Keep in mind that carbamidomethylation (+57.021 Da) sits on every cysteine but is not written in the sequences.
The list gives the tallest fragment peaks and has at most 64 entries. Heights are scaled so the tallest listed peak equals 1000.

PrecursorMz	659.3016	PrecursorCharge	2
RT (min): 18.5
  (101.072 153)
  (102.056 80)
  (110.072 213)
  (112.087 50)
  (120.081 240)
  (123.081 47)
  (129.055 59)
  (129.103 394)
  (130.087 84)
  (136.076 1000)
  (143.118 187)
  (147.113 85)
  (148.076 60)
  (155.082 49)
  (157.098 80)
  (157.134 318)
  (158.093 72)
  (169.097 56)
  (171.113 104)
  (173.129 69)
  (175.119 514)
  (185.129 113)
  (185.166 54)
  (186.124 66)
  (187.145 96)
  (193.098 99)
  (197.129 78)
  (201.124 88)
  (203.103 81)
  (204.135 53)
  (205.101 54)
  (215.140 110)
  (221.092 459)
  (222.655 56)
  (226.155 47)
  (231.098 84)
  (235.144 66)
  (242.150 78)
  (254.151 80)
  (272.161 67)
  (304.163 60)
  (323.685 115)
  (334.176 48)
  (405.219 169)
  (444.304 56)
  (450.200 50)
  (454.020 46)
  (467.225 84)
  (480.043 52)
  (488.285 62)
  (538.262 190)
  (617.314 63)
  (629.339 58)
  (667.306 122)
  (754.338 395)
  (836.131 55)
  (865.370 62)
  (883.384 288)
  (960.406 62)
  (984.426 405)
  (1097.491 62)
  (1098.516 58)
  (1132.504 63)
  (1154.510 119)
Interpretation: YGLTESEAYER
Confidence: near certain
Modified residues: none
Formula: C57H84N14O22
Error: +0.1 ppm
Backbone bonds with an ion: 9 of 10
From protein: Uncharacterized protein (NITMOv2_1004, A0A0K2G8Z6)
Residues: 748-758
Protein's organism: Nitrospira moscoviensis
Measured neutral mass: 1316.589 Da
Identified fragments:
m/z 136.076: imm Y
m/z 175.119: y1
m/z 221.092: b2
m/z 984.426: y8
m/z 754.338: y6
m/z 883.384: y7
m/z 538.262: y4
m/z 143.118: int(GL-CO)
m/z 667.306: y5
m/z 215.140: int(LT)
m/z 171.113: int(GL)
m/z 193.098: a2
m/z 187.145: int(LT-CO)
m/z 231.098: int(TE)
m/z 467.225: y3
m/z 203.103: int(TE-CO)
m/z 102.056: imm E
m/z 254.151: int(GLT-H2O)
m/z 197.129: int(LT-H2O)
m/z 158.093: y1-NH3
m/z 272.161: int(GLT)
m/z 865.370: y7-H2O
m/z 304.163: y2
m/z 450.200: y3-NH3
m/z 112.087: imm R-NH3
m/z 334.176: b3

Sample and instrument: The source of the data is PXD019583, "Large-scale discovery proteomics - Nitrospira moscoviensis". Sample origin: Nitrospira moscoviensis. Experimental condition: strain: M-1; genome: NZ_CP011801.1; material: cells; medium: NOB mineral salts medium with nitrite; setting: membrane bioreactor, steady state; extract: membrane protein fraction (DDM solubilised). Protease: trypsin. Instrument | Q Exactive.